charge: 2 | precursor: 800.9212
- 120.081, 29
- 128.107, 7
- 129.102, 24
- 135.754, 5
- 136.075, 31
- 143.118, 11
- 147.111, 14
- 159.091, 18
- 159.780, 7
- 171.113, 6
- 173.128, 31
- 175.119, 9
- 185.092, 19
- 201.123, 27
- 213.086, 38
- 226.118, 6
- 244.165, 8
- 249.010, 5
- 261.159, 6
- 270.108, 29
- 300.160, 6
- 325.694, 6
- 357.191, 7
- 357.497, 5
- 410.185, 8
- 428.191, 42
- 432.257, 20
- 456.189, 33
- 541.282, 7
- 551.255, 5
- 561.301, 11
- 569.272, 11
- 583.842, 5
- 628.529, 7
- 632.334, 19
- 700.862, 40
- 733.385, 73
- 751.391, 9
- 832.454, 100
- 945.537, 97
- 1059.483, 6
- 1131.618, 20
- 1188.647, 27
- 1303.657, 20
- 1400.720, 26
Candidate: VTPDGWLVTAEGLSR, 0.99
Molecular formula: C71H113N19O23
Explained intensity: 75%
Backbone bonds with an ion: 12 of 14
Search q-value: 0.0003
From protein: Protocadherin Fat 2 (FAT2, Q9NYQ8)
Protein positions: 3477-3491
Labelled peaks: internal GL-CO (143.118); immonium W (159.091); internal GL (171.113); a2 (173.128); y1 (175.119); internal PD-CO (185.092); b2 (201.123); internal PD (213.086); internal PDG (270.108); internal GWL (357.191); y4 (432.257); internal PDGW (456.189); y5 (561.301); internal PDGWL (569.272); y6 (632.334); y13^2 (700.862); y7 (733.385); y14^2 (751.391); y8 (832.454); y9 (945.537); y10 (1131.618); y11 (1188.647); y12 (1303.657); y13 (1400.720)

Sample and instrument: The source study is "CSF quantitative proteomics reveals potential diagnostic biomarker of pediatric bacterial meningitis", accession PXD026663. The sample comes from Homo sapiens. Experimental condition: material: cerebrospinal fluid. The proteins underwent trypsin digestion. Acquisition was done on Q Exactive. The software merged each recognised isotope cluster into one peak at charge 1.